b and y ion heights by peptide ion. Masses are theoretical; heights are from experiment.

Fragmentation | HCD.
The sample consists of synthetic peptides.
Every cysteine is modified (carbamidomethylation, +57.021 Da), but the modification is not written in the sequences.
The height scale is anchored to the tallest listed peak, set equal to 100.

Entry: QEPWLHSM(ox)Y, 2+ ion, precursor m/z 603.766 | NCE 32
    182.0812 = 21 y1+
    258.1085 = 37 b2+
    329.1166 = 12 y2+
    416.1486 = 22 y3+
    475.2155 = 61 y7++
    513.2291 = 4 b8++
    553.2075 = 55 y4+
    666.2916 = 37 y5+
    852.3709 = 30 y6+
    949.4236 = 100 y7+

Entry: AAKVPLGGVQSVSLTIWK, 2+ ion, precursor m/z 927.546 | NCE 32
    143.0815 = 2 b2+
    147.1128 = 5 y1+
    271.1765 = 29 b3+
    333.1921 = 19 y2+
    370.2449 = 100 b4+
    397.2502 = 2 b9++
    446.2762 = 4 y3+
    467.2976 = 2 b5+
    547.3239 = 7 y4+
    580.3817 = 2 b6+
    637.4032 = 1 b7+
    660.4079 = 4 y5+
    694.4008 = 2 y13++
    742.9272 = 15 y14++
    747.4399 = 12 y6+
    792.4614 = 5 y15++
    846.5084 = 3 y7+
    856.5089 = 2 y16++
    933.5404 = 9 y8+
    1061.5990 = 7 y9+
    1160.6674 = 3 y10+
    1217.6888 = 4 y11+
    1274.7103 = 13 y12+
    1387.7944 = 5 y13+
    1484.8472 = 77 y14+
    1521.8999 = 2 b16+
    1583.9155 = 4 y15+

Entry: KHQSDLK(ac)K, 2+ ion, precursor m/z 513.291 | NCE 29
    147.1128 = 42 y1+
    266.1612 = 9 b2+
    317.2183 = 12 y2+
    394.2197 = 2 b3+
    430.3024 = 10 y3+
    440.2378 = 7 b7++
    449.2431 = 100 y7++
    481.2518 = 3 b4+
    596.2787 = 7 b5+
    632.3614 = 13 y5+
    709.3628 = 3 b6+
    760.4199 = 27 y6+
    879.4683 = 12 b7+
    897.4789 = 26 y7+

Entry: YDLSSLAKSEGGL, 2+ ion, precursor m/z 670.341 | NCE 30
    132.1019 = 36 y1+
    189.1234 = 14 y2+
    246.1448 = 9 y3+
    279.0975 = 100 b2+
    392.1816 = 18 b3+
    462.2195 = 7 y5+
    479.2137 = 6 b4+
    483.2505 = 9 b9++
    590.3144 = 32 y6+
    661.3515 = 66 y7+
    774.4356 = 25 y8+
    861.4677 = 55 y9+
    948.4996 = 59 y10+
    1061.5837 = 20 y11+
    1176.6107 = 12 y12+
    1208.5793 = 5 b12+

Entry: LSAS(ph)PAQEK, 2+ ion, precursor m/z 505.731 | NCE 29
    147.1128 = 12 y1+
    201.1234 = 46 b2+
    276.1554 = 9 y2+
    286.6556 = 3 y5++
    404.2140 = 10 y3+
    405.6733 = 8 y7++
    449.1893 = 15 y8++
    475.2511 = 8 y4+
    572.3038 = 100 y5+
    739.3022 = 24 y6+
    810.3394 = 44 y7+
    897.3713 = 75 y8+

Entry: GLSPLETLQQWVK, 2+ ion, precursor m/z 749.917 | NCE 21
    147.1128 = 6 y1+
    171.1128 = 3 b2+
    246.1812 = 3 y2+
    258.1448 = 7 b3+
    432.2605 = 4 y3+
    468.2816 = 3 b5+
    560.3191 = 4 y4+
    597.3243 = 6 b6+
    621.3481 = 100 y10++
    664.8641 = 45 y11++
    688.3777 = 7 y5+
    698.3719 = 3 b7+
    801.4617 = 4 y6+
    811.4560 = 3 b8+
    902.5094 = 12 y7+
    939.5146 = 2 b9+
    1031.5520 = 8 y8+
    1067.5731 = 2 b10+
    1144.6361 = 2 y9+
    1241.6888 = 11 y10+
    1253.6525 = 2 b11+
    1328.7208 = 2 y11+
    1352.7208 = 4 b12+